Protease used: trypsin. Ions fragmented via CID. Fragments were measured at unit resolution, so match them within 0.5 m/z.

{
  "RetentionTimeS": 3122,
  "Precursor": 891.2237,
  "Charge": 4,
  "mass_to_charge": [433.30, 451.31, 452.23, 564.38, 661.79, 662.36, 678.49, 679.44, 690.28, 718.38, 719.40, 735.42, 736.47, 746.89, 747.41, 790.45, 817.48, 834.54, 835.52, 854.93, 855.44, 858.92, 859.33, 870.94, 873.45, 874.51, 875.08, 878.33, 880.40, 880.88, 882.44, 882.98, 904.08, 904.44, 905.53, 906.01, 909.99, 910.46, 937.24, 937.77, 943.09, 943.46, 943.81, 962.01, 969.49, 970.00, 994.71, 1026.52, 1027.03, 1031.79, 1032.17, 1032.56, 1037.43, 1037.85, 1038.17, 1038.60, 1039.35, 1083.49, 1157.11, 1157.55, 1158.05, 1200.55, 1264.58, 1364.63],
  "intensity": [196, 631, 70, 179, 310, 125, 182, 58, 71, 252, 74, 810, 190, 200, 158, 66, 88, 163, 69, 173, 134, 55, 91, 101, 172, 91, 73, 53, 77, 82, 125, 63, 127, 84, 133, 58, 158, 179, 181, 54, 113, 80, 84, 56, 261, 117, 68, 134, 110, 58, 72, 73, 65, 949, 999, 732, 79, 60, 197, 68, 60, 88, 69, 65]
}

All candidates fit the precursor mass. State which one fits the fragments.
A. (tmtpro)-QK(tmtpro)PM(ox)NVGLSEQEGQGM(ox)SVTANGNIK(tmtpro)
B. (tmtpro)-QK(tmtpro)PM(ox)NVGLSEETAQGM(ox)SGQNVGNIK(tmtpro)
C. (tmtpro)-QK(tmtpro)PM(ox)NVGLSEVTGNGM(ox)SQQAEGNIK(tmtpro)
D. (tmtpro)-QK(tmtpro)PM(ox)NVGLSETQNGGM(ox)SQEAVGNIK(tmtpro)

Choose D, (tmtpro)-QK(tmtpro)PM(ox)NVGLSETQNGGM(ox)SQEAVGNIK(tmtpro). The b and y ion matches total 10 for A, 13 for B, 12 for C and 19 for D.

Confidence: secure, 99%
Fragment annotation:
451.31: y1+
452.23: y1+ isotope
564.38: y2+
661.79: b6++
678.49: y3+
679.44: y3+ isotope
735.42: y4+
736.47: y4+ isotope
746.89: b8++ or y12-H2O++
790.45: b9++
817.48: y5-NH3+
834.54: y5+
835.52: y5+ isotope
854.93: b10++
905.53: y6+
969.49: b12++
1026.52: b13++ or y17-H2O++
1157.11: b16++
1200.55: b17++
1264.58: b18++
1364.63: b20++